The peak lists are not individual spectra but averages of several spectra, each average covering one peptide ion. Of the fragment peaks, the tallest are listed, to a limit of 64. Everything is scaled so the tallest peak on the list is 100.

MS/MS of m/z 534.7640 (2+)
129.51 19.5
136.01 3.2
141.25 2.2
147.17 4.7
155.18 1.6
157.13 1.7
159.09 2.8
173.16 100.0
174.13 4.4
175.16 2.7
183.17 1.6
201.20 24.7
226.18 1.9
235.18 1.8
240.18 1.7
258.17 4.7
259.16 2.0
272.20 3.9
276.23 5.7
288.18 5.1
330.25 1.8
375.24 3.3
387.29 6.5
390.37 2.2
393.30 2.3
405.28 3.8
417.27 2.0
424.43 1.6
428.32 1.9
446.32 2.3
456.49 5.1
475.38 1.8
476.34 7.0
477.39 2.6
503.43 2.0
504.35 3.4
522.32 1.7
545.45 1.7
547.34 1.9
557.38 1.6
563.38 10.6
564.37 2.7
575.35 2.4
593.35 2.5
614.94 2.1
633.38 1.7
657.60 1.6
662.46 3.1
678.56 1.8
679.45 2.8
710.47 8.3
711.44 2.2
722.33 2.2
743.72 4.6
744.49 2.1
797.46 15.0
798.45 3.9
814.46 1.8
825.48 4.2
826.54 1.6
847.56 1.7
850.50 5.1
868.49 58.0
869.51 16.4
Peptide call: TVASFSAEEK
Match confidence: confident, 99%
Alternatives: none
Mods: none
Chemical formula: C46H73N11O18
Calculated mass: 1067.5135 Da
Share of listed intensity explained: 71%
Backbone bonds with an ion: 8 of 9
Peaks accounted for: 147.17 y1, 173.16 a2, 201.20 b2, 258.17 y2-H2O, 272.20 b3, 276.23 y2, 387.29 y3-H2O, 405.28 y3, 476.34 y4, 477.39 y4+i, 563.38 y5, 564.37 y5+i, 575.35 b6-H2O, 593.35 b6, 710.47 y6, 711.44 y6+i, 797.46 y7, 798.45 y7+i, 850.50 y8-H2O, 868.49 y8, 869.51 y8+i

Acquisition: The biological material was derived from Zea mays. The technique used to fragment the peptides was HCD. Fragment m/z values are accurate only to about 0.5.